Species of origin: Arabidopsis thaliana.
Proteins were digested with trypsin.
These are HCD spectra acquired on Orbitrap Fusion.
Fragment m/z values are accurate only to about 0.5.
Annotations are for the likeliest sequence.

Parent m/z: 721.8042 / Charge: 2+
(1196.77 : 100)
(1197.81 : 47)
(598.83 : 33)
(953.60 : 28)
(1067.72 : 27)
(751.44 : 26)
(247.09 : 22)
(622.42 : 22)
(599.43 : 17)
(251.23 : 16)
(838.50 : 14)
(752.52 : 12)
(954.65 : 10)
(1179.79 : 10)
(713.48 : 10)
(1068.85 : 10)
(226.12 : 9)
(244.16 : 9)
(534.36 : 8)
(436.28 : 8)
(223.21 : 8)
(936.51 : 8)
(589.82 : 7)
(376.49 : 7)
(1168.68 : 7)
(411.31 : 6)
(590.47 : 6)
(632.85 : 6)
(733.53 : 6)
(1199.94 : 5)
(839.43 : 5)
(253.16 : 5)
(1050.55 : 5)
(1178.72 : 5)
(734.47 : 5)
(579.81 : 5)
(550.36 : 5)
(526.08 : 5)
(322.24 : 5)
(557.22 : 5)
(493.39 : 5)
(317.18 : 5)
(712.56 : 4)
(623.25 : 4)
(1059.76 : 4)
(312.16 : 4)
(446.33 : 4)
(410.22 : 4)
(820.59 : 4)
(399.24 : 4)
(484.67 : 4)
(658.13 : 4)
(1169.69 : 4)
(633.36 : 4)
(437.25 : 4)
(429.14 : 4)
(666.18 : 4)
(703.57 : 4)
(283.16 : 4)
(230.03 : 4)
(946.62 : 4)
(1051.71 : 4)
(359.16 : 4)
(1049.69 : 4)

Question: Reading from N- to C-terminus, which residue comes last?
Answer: The residue is aspartate (D).

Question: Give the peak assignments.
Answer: 247.09 [y(2) +ID], 251.23 [b(2) +HL], 322.24 [b(3) +A], 436.28 [b(4) +N], 493.39 [b(5) +G], 622.42 [b(6) +E], 751.44 [b(7) +E], 838.50 [b(8) +S], 953.60 [b(9) +D], 1067.72 [b(10) +N], 534.36 [b(10)^2], 1196.77 [b(11) +E], 598.83 [b(11)^2], 733.53 [b(7)-18], 820.59 [b(8)-18], 936.51 [b(9)-17], 1049.69 [b(10)-18], 1050.55 [b(10)-17], 1178.72 [b(11)-18], 223.21 [a(2)], 623.25 [b(6)+i], 752.52 [b(7)+i], 839.43 [b(8)+i], 954.65 [b(9)+i], 1051.71 [b(10)-17+i], 1068.85 [b(10)+i], 1197.81 [b(11)+i]

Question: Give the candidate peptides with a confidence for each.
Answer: {"HLANGEESDNEID": 0.99}

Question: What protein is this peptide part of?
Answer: Lysine--tRNA ligase, chloroplastic/mitochondrial (OVA5, Q9LJE2), residues 122 to 134 (shared; other genes: 2).

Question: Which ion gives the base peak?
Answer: m/z 1196.77 is assigned as b(11), that is, the first 11 residues (HLANGEESDNE), charge 1+.

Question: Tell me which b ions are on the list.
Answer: b2, b3, b4, b5, b6, b7, b8, b9, b10 and b11.